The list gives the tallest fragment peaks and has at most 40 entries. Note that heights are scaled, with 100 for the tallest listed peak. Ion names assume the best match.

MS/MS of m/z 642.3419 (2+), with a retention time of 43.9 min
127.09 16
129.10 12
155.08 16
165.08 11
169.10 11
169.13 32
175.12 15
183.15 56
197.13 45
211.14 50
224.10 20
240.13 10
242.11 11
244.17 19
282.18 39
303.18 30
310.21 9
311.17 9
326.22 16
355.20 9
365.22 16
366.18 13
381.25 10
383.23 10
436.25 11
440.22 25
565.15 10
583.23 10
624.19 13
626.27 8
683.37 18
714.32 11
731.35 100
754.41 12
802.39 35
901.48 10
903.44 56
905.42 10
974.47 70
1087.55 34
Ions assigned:
m/z 731.35: y6
m/z 974.47: y9
m/z 183.15: int(PL-CO)
m/z 903.44: y8
m/z 211.14: int(PL)
m/z 197.13: b2
m/z 282.18: int(PLA)
m/z 802.39: y7
m/z 1087.55: y10
m/z 169.13: a2
m/z 303.18: y2
m/z 175.12: y1
m/z 366.18: y6++
m/z 169.10: int(AP)
m/z 714.32: y6-NH3
m/z 381.25: b4
m/z 383.23: int(PLAT)
m/z 310.21: b3
Peptide: VPLATAPMAEQR (confidence 99%)
Modifications: none
Monoisotopic mass: 1282.6704 Da
Precursor error: -0.9 ppm
Explained intensity: 68%
Bonds covered: 7 of 11
Protein match: Coatomer subunit gamma-1 (COPG1, Q9Y678)
Protein's organism: Homo sapiens
Neutral mass: 1282.669 Da
Order not shown by the fragments: V1-P2, P7-E10

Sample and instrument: The sample is from Homo sapiens. Sample details: material: primary macrophages; treatment: influenza A virus infection (H3N2 Udorn); time: 6 h; extract: phosphopeptide enrichment (iron affinity); method: Q Exactive positive DDA top10 HCD, 110 min gradient. Dissociation method: HCD.